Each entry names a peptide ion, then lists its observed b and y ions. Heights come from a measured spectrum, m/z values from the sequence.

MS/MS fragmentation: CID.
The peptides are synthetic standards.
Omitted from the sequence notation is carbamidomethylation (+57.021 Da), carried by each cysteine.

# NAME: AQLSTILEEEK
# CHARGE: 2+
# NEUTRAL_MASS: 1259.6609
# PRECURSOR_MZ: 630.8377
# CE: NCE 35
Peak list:
[200.1030,27] [b2] / [276.1554,4] [y2] / [313.1870,23] [b3] / [400.2191,6] [b4] /
[405.1980,10] [y3] / [501.2667,4] [b5] / [531.2899,3] [y9 2+] / [534.2406,30] [y4] /
[595.3192,7] [y10 2+] / [614.3508,19] [b6] / [647.3246,38] [y5] / [727.4349,10] [b7] /
[760.4087,20] [y6] / [856.4775,7] [b8] / [861.4564,26] [y7] / [948.4884,84] [y8] /
[985.5201,4] [b9] / [1061.5725,100] [y9] / [1114.5626,4] [b10]
//

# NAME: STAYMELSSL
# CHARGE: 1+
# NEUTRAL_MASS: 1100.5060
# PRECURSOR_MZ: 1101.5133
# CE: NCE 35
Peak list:
[423.1874,3] [b4] / [548.2926,12] [y5] / [554.2279,6] [b5] / [679.3331,16] [y6] /
[683.2705,36] [b6] / [796.3546,100] [b7] / [842.3964,14] [y7] / [883.3866,83] [b8] /
[913.4335,10] [y8] / [970.4186,80] [b9] / [1014.4812,1] [y9]
//

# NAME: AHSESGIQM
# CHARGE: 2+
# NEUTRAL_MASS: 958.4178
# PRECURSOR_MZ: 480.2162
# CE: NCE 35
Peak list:
[150.0583,21] [y1] / [209.1033,2] [b2] / [213.0926,3] [b4 2+] / [278.1169,34] [y2] /
[341.6614,33] [b7 2+] / [405.6907,74] [b8 2+] / [425.1779,7] [b4] / [448.2224,7] [y4] /
[512.2100,4] [b5] / [535.2545,4] [y5] / [569.2314,11] [b6] / [664.2971,4] [y6] /
[682.3155,91] [b7] / [751.3291,2] [y7] / [810.3741,100] [b8]
//

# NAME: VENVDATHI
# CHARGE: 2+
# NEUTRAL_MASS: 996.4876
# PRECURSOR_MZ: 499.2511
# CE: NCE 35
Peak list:
[229.1183,41] [b2] / [269.1608,5] [y2] / [343.1612,18] [b3] / [370.2085,8] [y3] /
[385.1956,7] [y7 2+] / [433.7038,22] [b8 2+] / [441.2456,15] [y4] / [442.2296,38] [b4] /
[449.7169,6] [y8 2+] / [556.2725,59] [y5] / [557.2566,22] [b5] / [628.2937,2] [b6] /
[655.3409,19] [y6] / [729.3414,2] [b7] / [769.3839,100] [y7] / [866.4003,3] [b8] /
[898.4265,6] [y8]
//

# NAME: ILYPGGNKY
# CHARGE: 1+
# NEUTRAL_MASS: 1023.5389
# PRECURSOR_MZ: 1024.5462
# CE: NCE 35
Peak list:
[424.2191,1] [y3] / [481.2405,2] [y4] / [538.2620,3] [y5] / [601.3344,2] [b6] /
[635.3148,100] [y6] / [715.3774,3] [b7] / [798.3781,43] [y7] / [843.4723,8] [b8] /
[911.4622,3] [y8]
//

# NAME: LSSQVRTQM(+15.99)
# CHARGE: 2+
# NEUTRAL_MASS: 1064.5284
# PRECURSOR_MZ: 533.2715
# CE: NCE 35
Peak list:
[166.0532,12] [y1] / [201.1234,14] [b2] / [276.1339,5] [y4 2+] / [288.1554,1] [b3] /
[294.1118,6] [y2] / [389.6974,3] [y6 2+] / [395.1595,22] [y3] / [416.2140,17] [b4] /
[433.2134,75] [y7 2+] / [450.7485,7] [b8 2+] / [476.7295,23] [y8 2+] / [515.2824,100] [b5] /
[551.2606,94] [y4] / [650.3290,64] [y5] / [671.3835,27] [b6] / [772.4312,14] [b7] /
[778.3876,17] [y6] / [865.4196,43] [y7] / [900.4897,42] [b8] / [952.4517,8] [y8]
//

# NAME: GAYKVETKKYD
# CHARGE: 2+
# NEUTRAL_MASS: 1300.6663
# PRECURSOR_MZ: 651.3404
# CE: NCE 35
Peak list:
[292.1292,31] [b3] / [297.1081,15] [y2] / [324.6712,3] [b6 2+] / [420.2242,12] [b4] /
[425.2031,25] [y3] / [503.2900,54] [b9 2+] / [505.7795,12] [y8 2+] / [519.2925,22] [b5] /
[553.2980,7] [y4] / [584.8217,100] [b10 2+] / [587.3112,28] [y9 2+] / [622.8297,8] [y10 2+] /
[749.3828,26] [b7] / [783.3883,22] [y6] / [877.4778,20] [b8] / [882.4567,34] [y7] /
[1005.5728,16] [b9] / [1010.5517,2] [y8]
//